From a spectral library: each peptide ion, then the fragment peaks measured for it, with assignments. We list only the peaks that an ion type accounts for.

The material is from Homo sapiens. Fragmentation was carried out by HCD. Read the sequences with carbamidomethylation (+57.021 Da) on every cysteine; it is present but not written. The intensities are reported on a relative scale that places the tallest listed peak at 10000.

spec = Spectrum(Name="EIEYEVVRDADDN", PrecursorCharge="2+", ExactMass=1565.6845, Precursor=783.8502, data=[(102.055,3062,"a1"),(133.061,2876,"y1"),(136.076,4451,"immonium Y"),(201.123,536,"int. EV-CO"),(215.139,10000,"a2"),(225.123,2815,"b2-H2O"),(229.119,561,"int. EV"),(230.077,636,"y2-H2O"),(231.061,1096,"y2-NH3"),(243.134,3423,"b2"),(248.088,1247,"y2"),(265.118,1393,"int. EY-CO"),(275.102,829,"int. EY-H2O"),(293.114,2788,"int. EY"),(354.166,2258,"b3-H2O"),(363.115,566,"y3"),(372.176,2435,"b3"),(517.229,868,"b4-H2O"),(535.241,497,"b4"),(646.271,914,"b5-H2O"),(688.250,883,"y6-NH3"),(705.279,3816,"y6"),(763.358,477,"b6"),(786.342,524,"y7-H2O"),(787.328,1115,"y7-NH3"),(804.347,4421,"y7"),(886.390,1165,"y8-NH3"),(903.416,4543,"y8"),(1014.443,951,"y9-H2O"),(1015.440,1240,"y9-NH3"),(1032.461,4219,"y9"),(1178.491,933,"y10-NH3"),(1195.524,3987,"y10"),(1324.568,3389,"y11"),(1434.632,493,"b12")])
Chance of being right: 99%

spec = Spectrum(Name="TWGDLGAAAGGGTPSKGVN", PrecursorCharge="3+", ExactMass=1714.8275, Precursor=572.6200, data=[(129.066,4583,"int. GA"),(143.082,727,"int. AA"),(159.092,1539,"immonium W"),(243.112,786,"int. AGGG"),(260.139,10000,"a2"),(270.123,829,"b2-H2O"),(288.134,4595,"b2"),(301.175,810,"y6++"),(437.230,974,"y10++"),(472.748,1417,"y11++"),(504.289,677,"y5"),(508.267,2198,"y12++"),(543.785,987,"y13++"),(563.291,621,"y14-H2O++"),(601.341,6836,"y6"),(628.838,3159,"y15++"),(702.389,746,"y7"),(705.859,671,"y17-H2O++"),(714.861,4624,"y17++"),(759.409,1432,"y8"),(816.430,2839,"y9"),(855.445,742,"y10-H2O"),(856.435,687,"y10-NH3"),(873.452,9287,"y10"),(944.489,5562,"y11"),(1015.526,2974,"y12"),(1086.566,547,"y13"),(1143.590,760,"y14")])
Chance of being right: 90%

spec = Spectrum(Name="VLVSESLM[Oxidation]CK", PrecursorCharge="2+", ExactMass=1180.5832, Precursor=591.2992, data=[(102.055,675,"immonium E"),(129.102,1903,"y1-H2O"),(130.086,962,"y1-NH3"),(147.113,1453,"y1"),(159.113,463,"int. VS-CO"),(169.097,524,"int. VS-H2O"),(173.128,225,"int. SL-CO"),(185.165,10000,"a2"),(187.108,762,"int. VS"),(201.125,296,"int. SL"),(213.159,9868,"b2"),(217.081,449,"int. SE"),(307.142,935,"y2"),(312.228,812,"b3"),(390.177,202,"y3-CH4SO"),(454.177,775,"y3"),(476.216,437,"y8-H2O++"),(567.263,684,"y4"),(654.294,1816,"y5"),(719.339,424,"y6-CH4SO"),(783.335,1283,"y6"),(806.369,2001,"y7-CH4SO"),(852.357,178,"y7-H2O"),(870.366,4958,"y7"),(905.436,2086,"y8-CH4SO"),(969.436,4089,"y8"),(1082.516,197,"y9")])
Chance of being right: 99%

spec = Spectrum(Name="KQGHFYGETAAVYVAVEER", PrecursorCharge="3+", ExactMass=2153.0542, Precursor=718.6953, data=[(101.072,462,"immonium Q"),(102.056,364,"immonium E"),(110.072,1044,"immonium H"),(120.082,2073,"immonium F"),(136.076,5146,"immonium Y"),(143.118,934,"int. AV-CO"),(171.114,393,"int. AV"),(175.120,2455,"y1"),(186.088,856,"int. QG"),(235.145,1448,"int. VY-CO"),(244.130,302,"int. TAA"),(263.141,1311,"int. VY"),(304.162,1674,"y2"),(433.205,994,"y3"),(451.244,378,"b4"),(474.225,470,"b8++"),(515.742,1159,"b9-H2O++"),(524.749,2220,"b9++"),(532.276,3071,"y4"),(551.261,2117,"b10-H2O++"),(560.267,3948,"b10++"),(586.779,1125,"b11-H2O++"),(595.787,6538,"b11++"),(598.311,390,"b5"),(603.313,7944,"y5"),(636.809,383,"b12-NH3++"),(645.322,2286,"b12++"),(645.821,2654,"b12++ 13C"),(702.382,6230,"y6"),(726.850,795,"b13++"),(727.351,1295,"b13++ 13C"),(761.377,512,"b6"),(818.400,310,"b7"),(848.430,338,"y7-NH3"),(865.446,10000,"y7"),(947.438,1109,"b8"),(964.517,3176,"y8"),(1035.554,3027,"y9"),(1106.583,482,"y10"),(1107.592,502,"y10 13C"),(1119.523,326,"b10"),(1190.563,3347,"b11"),(1289.630,1611,"b12")])
Chance of being right: 99%